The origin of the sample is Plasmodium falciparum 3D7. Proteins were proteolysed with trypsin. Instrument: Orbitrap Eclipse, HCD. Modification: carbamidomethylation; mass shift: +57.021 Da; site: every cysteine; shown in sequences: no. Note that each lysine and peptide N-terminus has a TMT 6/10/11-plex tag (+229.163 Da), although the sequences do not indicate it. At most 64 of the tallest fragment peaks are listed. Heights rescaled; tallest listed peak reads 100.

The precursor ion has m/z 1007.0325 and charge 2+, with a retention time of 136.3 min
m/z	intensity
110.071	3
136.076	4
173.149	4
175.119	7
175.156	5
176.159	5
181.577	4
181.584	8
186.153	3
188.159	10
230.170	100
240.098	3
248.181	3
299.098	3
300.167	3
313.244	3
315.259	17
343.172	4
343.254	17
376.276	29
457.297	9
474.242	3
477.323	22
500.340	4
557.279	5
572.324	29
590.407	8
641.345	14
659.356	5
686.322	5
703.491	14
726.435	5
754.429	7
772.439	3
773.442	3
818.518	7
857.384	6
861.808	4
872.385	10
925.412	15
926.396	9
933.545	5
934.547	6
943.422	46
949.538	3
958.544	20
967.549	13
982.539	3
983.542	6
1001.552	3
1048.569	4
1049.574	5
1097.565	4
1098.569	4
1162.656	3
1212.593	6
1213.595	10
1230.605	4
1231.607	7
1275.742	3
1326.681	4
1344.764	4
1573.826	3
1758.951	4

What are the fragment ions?
m/z 376.276: y1
m/z 477.323: y2
m/z 590.407: y3
m/z 703.491: y4
m/z 818.518: y5
m/z 933.545: y6
m/z 1048.569: y7
m/z 343.254: b1
m/z 457.297: b2
m/z 572.324: b3
m/z 641.345: b4-H3PO4
m/z 754.429: b5-H3PO4
m/z 982.539: b7-H3PO4
m/z 1097.565: b8-H3PO4
m/z 1212.593: b9-H3PO4
m/z 315.259: a1
m/z 230.170: intact tag
m/z 934.547: y6 13C
m/z 1049.574: y7 13C
m/z 1098.569: b8-H3PO4 13C

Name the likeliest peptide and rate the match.
1. INDS[+79.9663]LLDDDLLTK	0.99